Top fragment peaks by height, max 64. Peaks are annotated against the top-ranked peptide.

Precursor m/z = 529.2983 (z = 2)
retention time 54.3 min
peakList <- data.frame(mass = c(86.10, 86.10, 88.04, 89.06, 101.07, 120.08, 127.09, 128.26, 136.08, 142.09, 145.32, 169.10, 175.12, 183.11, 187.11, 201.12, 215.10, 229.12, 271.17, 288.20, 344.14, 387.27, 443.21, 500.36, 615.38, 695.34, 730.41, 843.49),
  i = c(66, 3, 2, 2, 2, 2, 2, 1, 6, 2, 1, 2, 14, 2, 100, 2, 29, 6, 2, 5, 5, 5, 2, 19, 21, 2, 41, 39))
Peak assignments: 86.10 = Imm-L/I, 88.04 = a1, 175.12 = y1, 187.11 = a2, 201.12 = ID-CO internal, 215.10 = b2, 229.12 = ID internal, 271.17 = y2-NH3, 288.20 = y2, 344.14 = IDD internal, 387.27 = y3, 443.21 = b4, 500.36 = y4, 615.38 = y5, 730.41 = y6, 843.49 = y7
Possible peptides:
1. DVIDDLVLR | 0.99
PTMs: none; Bond coverage: 7 of 8; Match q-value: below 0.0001; Residues the ladder does not order: D1-V2

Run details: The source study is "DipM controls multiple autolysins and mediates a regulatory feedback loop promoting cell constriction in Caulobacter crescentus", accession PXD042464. organism=Caulobacter vibrioides. The sample: strain: NA1000 derivative; material: cells; extract: anti-FLAG co-immunoprecipitation after formaldehyde crosslinking. Digestion was done with trypsin. Which instrument and fragmentation? Q Exactive Plus and HCD.